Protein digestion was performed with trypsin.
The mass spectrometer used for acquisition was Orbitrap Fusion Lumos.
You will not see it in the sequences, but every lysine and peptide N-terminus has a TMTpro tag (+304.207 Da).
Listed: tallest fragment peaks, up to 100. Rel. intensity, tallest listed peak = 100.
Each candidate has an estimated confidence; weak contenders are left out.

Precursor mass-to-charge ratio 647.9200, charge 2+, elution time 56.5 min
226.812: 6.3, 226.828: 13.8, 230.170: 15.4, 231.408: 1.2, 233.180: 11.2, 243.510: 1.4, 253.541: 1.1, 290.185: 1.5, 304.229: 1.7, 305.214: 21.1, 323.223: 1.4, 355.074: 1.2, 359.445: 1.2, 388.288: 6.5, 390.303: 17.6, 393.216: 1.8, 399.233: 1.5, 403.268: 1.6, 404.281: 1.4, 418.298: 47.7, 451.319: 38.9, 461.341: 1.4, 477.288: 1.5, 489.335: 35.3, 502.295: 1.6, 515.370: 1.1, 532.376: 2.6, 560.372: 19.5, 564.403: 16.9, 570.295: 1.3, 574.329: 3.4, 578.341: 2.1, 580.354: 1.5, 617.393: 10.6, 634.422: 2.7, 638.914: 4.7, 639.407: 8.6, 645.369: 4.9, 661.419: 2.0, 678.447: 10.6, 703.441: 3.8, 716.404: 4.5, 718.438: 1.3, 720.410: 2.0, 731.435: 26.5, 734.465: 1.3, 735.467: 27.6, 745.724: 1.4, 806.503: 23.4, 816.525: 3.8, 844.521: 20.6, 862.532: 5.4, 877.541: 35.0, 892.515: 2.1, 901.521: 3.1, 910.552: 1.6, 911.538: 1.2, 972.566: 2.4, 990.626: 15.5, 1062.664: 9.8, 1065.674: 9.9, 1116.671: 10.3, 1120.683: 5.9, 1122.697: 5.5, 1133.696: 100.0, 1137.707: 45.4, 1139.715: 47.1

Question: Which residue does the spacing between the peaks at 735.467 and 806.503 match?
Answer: Here the gap is 71.036, a match for alanine (A) with its residue mass of 71.037.

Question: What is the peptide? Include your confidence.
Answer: LAAGNLK (confident)

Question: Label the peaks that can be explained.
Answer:
451.319	y1 +K
564.403	y2 +L
678.447	y3 +N
735.467	y4 +G
806.503	y5 +A
877.541	y6 +A
418.298	b1 +L
489.335	b2 +A
560.372	b3 +A
617.393	b4 +G
731.435	b5 +N
844.521	b6 +L
661.419	y3-NH3
718.438	y4-NH3
390.303	a1
461.341	a2
532.376	a3
703.441	a5
816.525	a6
638.914	p-H2O²⁺
639.407	p-NH3²⁺
305.214	intact tag

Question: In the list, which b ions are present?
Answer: b1, b2, b3, b4, b5 and b6.